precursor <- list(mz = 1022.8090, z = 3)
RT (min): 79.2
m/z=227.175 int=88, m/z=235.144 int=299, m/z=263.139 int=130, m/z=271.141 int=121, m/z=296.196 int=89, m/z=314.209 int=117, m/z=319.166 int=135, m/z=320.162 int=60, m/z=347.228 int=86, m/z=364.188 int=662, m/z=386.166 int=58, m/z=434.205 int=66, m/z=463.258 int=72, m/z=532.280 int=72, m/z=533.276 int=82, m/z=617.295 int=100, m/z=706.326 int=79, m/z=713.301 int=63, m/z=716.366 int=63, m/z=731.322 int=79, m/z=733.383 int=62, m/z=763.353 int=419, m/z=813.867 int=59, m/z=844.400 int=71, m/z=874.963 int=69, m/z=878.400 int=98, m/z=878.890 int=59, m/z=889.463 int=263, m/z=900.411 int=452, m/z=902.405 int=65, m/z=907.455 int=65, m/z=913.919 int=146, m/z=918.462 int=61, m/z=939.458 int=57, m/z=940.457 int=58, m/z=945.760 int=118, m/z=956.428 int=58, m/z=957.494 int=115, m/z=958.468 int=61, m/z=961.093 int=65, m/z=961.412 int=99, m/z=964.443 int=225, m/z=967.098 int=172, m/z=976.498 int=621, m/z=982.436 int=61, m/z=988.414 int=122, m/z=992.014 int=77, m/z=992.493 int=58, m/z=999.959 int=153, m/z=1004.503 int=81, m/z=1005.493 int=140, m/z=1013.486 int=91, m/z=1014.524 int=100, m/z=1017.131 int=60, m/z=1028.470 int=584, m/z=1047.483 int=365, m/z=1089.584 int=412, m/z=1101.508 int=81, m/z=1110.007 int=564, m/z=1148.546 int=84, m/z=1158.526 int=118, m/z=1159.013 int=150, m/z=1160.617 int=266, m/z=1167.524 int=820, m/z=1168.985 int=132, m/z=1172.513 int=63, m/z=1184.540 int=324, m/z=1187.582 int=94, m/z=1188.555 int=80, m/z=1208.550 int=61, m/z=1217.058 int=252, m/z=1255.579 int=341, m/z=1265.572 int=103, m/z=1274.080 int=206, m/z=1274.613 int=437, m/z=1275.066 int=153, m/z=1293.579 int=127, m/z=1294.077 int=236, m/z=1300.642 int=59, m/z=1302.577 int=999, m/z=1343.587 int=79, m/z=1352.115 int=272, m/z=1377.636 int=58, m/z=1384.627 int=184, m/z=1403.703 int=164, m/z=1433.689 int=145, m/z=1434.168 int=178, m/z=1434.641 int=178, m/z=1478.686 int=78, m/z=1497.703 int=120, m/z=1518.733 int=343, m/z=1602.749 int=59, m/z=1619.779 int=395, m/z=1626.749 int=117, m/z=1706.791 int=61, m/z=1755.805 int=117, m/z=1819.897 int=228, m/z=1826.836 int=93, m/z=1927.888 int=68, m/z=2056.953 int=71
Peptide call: SIYVGNVDYGATAEELEAHFHGC[+71.0371]GSVNR
Assignment confidence: probable
Monoisotopic mass: 3065.3937 Da | Precursor error: +3.7 ppm | Matched intensity: 58% | Bond coverage: 21 of 27 | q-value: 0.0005
Peaks accounted for:
ion	m/z
int(YV-CO)	235.144
int(YV)	263.139
int(VGN)	271.141
int(YVG)	320.162
b3	364.188
int(GNVD)	386.166
int(YVGN)	434.205
b4	463.258
y5	532.280
b6-NH3	617.295
y6	706.326
b7-NH3	716.366
b7	733.383
y7	763.353
y14++	813.867
y15++	878.400
y8	900.411
y16++	913.919
y17++	964.443
y18++	999.959
prec-NH3+++	1017.131
y19++	1028.470
y9	1047.483
y20-NH3++	1101.508
y20++	1110.007
y21-H2O++	1158.526
y21-NH3++	1159.013
y21++	1167.524
b22-NH3++	1172.513
y10	1184.540
y22-NH3++	1208.550
y22++	1217.058
y11	1255.579
y23-NH3++	1265.572
y23++	1274.080
y24-H2O++	1293.579
y24-NH3++	1294.077
y24++	1302.577
y25-NH3++	1343.587
y25++	1352.115
y12	1384.627
y13	1497.703
y14	1626.749
y15	1755.805
y16	1826.836
y17	1927.888

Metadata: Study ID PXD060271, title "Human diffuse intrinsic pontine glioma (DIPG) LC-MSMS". Taxon: Homo sapiens. The study examines how H3.3K27M oncohistones drive CREB5/ID1 expression to sustain stem-like states in diffuse intrinsic pontine glioma (DIPG) cells, and how CREB5 works with the chromatin remodeler BRG1. This dataset is an anti-Flag immunoprecipitation mass spectrometry experiment in DIPG cells, comparing a Flag-tagged bait with an empty vector control. Sample details: material: cells; extract: anti-Flag immunoprecipitation. Digest: trypsin. Acquisition details: instrument Q Exactive HF, fragmentation HCD.